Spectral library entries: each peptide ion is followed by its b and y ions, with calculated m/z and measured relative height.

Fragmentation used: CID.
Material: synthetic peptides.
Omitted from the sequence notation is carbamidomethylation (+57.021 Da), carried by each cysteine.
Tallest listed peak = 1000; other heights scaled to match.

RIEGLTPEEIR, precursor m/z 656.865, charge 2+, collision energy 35
```text
270.192 <62> [b2]
285.174 <21> [b5++]
288.203 <474> [y2]
322.174 <41> [y5++]
372.698 <31> [y6++]
384.224 <10> [b7++]
399.235 <443> [b3]
417.246 <278> [y3]
429.240 <31> [y7++]
456.257 <41> [b4]
457.751 <21> [y8++]
513.267 <52> [b9++]
522.272 <21> [y9++]
546.288 <21> [y4]
569.341 <155> [b5]
569.809 <103> [b10++]
578.814 <52> [y10++]
643.341 <309> [y5]
670.388 <309> [b6]
744.389 <134> [y6]
767.441 <21> [b7]
857.473 <72> [y7]
896.484 <454> [b8]
914.494 <649> [y8]
1025.526 <1000> [b9]
1043.537 <165> [y9]
1138.610 <340> [b10]
1156.621 <258> [y10]
```

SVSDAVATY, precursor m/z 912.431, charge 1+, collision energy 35
```text
274.140 <32> [b3]
354.166 <48> [y3]
389.167 <32> [b4]
453.234 <48> [y4]
460.204 <113> [b5]
524.271 <81> [y5]
559.272 <452> [b6]
630.309 <500> [b7]
639.298 <32> [y6]
726.330 <113> [y7]
731.357 <1000> [b8]
```

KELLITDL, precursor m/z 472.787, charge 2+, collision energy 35
```text
247.129 <140> [y2]
258.145 <20> [b2]
348.177 <670> [y3]
371.229 <60> [b3]
407.239 <60> [b7++]
461.261 <160> [y4]
484.313 <200> [b4]
574.345 <50> [y5]
597.397 <1000> [b5]
687.429 <10> [y6]
698.445 <210> [b6]
813.472 <240> [b7]
```

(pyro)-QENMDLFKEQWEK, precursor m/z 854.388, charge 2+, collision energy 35
```text
241.082 <10> [b2]
276.155 <60> [y2]
355.125 <680> [b3]
424.219 <30> [y6++]
462.235 <210> [y3]
486.165 <400> [b4]
497.753 <40> [y7++]
554.295 <270> [y8++]
559.745 <10> [b9++]
590.293 <230> [y4]
601.192 <950> [b5]
611.809 <140> [y9++]
677.329 <140> [y10++]
714.276 <340> [b6]
716.814 <40> [b11++]
719.336 <810> [y5]
734.350 <190> [y11++]
781.335 <50> [b12++]
798.872 <40> [y12++]
847.431 <310> [y6]
861.345 <90> [b7]
989.440 <20> [b8]
994.499 <1000> [y7]
1107.583 <710> [y8]
1118.482 <240> [b9]
1222.610 <340> [y9]
1246.541 <220> [b10]
1353.651 <20> [y10]
1432.620 <50> [b11]
1561.663 <110> [b12]
```

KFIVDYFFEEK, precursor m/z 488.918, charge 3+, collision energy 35
```text
276.171 <190> [b2]
302.179 <30> [b5++]
350.171 <380> [y5++]
383.710 <100> [b6++]
389.255 <60> [b3]
405.198 <150> [y3]
431.703 <240> [y6++]
457.245 <390> [b7++]
530.779 <80> [b8++]
538.750 <20> [y8++]
552.266 <1000> [y4]
595.292 <30> [y9++]
603.350 <370> [b5]
659.821 <50> [b10++]
668.827 <10> [y10++]
699.335 <340> [y5]
766.413 <490> [b6]
862.398 <40> [y6]
913.482 <80> [b7]
977.425 <10> [y7]
```

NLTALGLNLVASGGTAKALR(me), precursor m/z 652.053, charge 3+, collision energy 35
```text
228.134 <50> [b2]
329.182 <20> [b3]
513.303 <50> [b5]
522.812 <20> [y11++]
570.325 <150> [b6]
579.354 <20> [y12++]
636.375 <80> [y13++]
692.917 <60> [y14++]
721.428 <360> [y15++]
777.970 <260> [y16++]
787.478 <10> [y8]
791.452 <10> [b17++]
813.489 <470> [y17++]
864.012 <1000> [y18++]
```

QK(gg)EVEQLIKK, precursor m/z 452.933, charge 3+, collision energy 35
```text
147.113 <10> [y1]
275.208 <20> [y2]
315.221 <50> [y5++]
379.742 <10> [y6++]
388.292 <50> [y3]
428.712 <1000> [b6++]
493.798 <10> [y8++]
501.376 <60> [y4]
605.843 <40> [b9++]
629.434 <40> [y5]
```

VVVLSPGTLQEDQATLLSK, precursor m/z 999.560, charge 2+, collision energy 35
```text
298.213 <20> [b3]
347.229 <40> [y3]
411.297 <40> [b4]
460.313 <40> [y4]
498.329 <130> [b5]
561.361 <50> [y5]
632.398 <30> [y6]
750.899 <820> [y14++]
753.451 <40> [b8]
760.456 <40> [y7]
794.415 <430> [y15++]
850.957 <240> [y16++]
866.535 <70> [b9]
875.483 <70> [y8]
900.491 <270> [y17++]
1004.526 <30> [y9]
1123.636 <30> [b11]
1132.584 <200> [y10]
1238.663 <20> [b12]
1245.668 <110> [y11]
1346.716 <50> [y12]
1366.721 <20> [b13]
1403.738 <70> [y13]
1437.758 <30> [b14]
1500.790 <1000> [y14]
1538.806 <30> [b15]
1587.822 <240> [y15]
1651.890 <50> [b16]
1700.906 <30> [y16]
1764.974 <50> [b17]
```

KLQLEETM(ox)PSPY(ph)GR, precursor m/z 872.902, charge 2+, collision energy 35
```text
370.245 <60> [b3]
475.170 <30> [y3]
483.329 <60> [b4]
495.252 <10> [b8++]
502.699 <20> [y8++]
567.220 <30> [y9++]
572.223 <330> [y4]
587.295 <60> [b10++]
612.372 <130> [b5]
631.742 <20> [y10++]
635.821 <30> [b11++]
659.255 <110> [y5]
688.284 <50> [y11++]
741.414 <160> [b6]
752.313 <80> [y12++]
756.308 <1000> [y6]
757.336 <470> [b12++]
808.855 <110> [y13++]
842.462 <530> [b7]
903.343 <100> [y7]
989.497 <730> [b8]
1004.391 <180> [y8]
1086.550 <40> [b9]
1133.433 <60> [y9]
1173.582 <120> [b10]
1262.476 <40> [y10]
1270.635 <20> [b11]
1375.560 <100> [y11]
1513.664 <20> [b12]
1570.686 <20> [b13]
1616.703 <20> [y13]
```

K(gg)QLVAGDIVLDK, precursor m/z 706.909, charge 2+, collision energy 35
```text
262.140 <80> [y2]
356.211 <70> [b6++]
371.204 <220> [b2]
375.224 <200> [y3]
413.725 <30> [b7++]
415.735 <30> [y8++]
465.269 <30> [y9++]
470.267 <140> [b8++]
474.292 <210> [y4]
484.288 <540> [b3]
519.801 <50> [b9++]
576.343 <90> [b10++]
583.356 <550> [b4]
585.840 <40> [y11++]
587.376 <240> [y5]
633.856 <160> [b11++]
654.393 <350> [b5]
759.425 <430> [y7]
826.442 <140> [b7]
830.462 <1000> [y8]
929.530 <880> [y9]
939.526 <170> [b8]
1038.594 <210> [b9]
1042.614 <990> [y10]
1151.678 <170> [b10]
1170.673 <110> [y11]
1266.705 <160> [b11]
```

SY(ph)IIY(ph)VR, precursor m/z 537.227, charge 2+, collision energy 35
```text
175.119 <40> [y1]
274.187 <180> [y2]
315.654 <20> [y4++]
331.069 <860> [b2]
372.196 <30> [y5++]
444.153 <820> [b3]
493.711 <50> [y6++]
517.217 <850> [y3]
557.237 <250> [b4]
630.301 <630> [y4]
743.385 <1000> [y5]
800.267 <90> [b5]
899.335 <40> [b6]
986.415 <20> [y6]
```

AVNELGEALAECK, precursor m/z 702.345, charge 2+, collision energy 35
```text
285.156 <20> [b3]
307.143 <210> [y2]
414.198 <130> [b4]
436.186 <350> [y3]
507.223 <800> [y4]
527.282 <310> [b5]
584.304 <60> [b6]
617.293 <280> [y11++]
620.307 <260> [y5]
666.827 <20> [y12++]
691.344 <270> [y6]
713.346 <50> [b7]
784.384 <160> [b8]
820.387 <160> [y7]
877.408 <1000> [y8]
897.468 <430> [b9]
968.505 <390> [b10]
990.492 <230> [y9]
1097.547 <170> [b11]
1119.535 <70> [y10]
1233.578 <70> [y11]
1257.578 <60> [b12]
```